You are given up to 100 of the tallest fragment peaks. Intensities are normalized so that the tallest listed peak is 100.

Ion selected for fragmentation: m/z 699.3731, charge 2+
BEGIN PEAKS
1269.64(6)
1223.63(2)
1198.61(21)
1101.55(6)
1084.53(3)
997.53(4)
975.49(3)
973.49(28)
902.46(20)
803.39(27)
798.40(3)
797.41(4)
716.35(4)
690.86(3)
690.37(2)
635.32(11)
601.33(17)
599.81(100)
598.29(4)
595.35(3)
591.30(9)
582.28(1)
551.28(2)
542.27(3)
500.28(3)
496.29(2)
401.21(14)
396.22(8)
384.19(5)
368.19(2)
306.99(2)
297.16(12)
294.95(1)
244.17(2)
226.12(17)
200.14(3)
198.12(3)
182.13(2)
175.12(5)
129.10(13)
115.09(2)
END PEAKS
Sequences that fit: {"KAPQAVSDTVPER": "almost certain"}
PTMs: none
Molecular formula: C59H100N18O21
Theoretical neutral mass: 1396.7310 Da
Matched intensity: 93%
Taxon: Homo sapiens
Observed mass: 1396.732 Da
Peak annotations:
y1+	175.12
b2-H2O+	182.13
int. PQ-CO	198.12
b2+	200.14
int. PQ	226.12
int. APQ	297.16
int. APQA	368.19
y3-NH3+	384.19
int. PQAV	396.22
y3+	401.21
b5+	496.29
y4+	500.28
y10-H2O++	542.27
y10++	551.28
y11-NH3++	591.30
b6+	595.35
int. PQAVSD	598.29
y11++	599.81
y5+	601.33
y12++	635.32
p-H2O++	690.37
p-NH3++	690.86
y6+	716.35
b8+	797.41
y7+	803.39
y8+	902.46
y9+	973.49
b10+	997.53
y10-NH3+	1084.53
y10+	1101.55
y11+	1198.61
b12+	1223.63
y12+	1269.64

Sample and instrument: Sample: Homo sapiens. Digestion protease: trypsin. Fragmentation: HCD.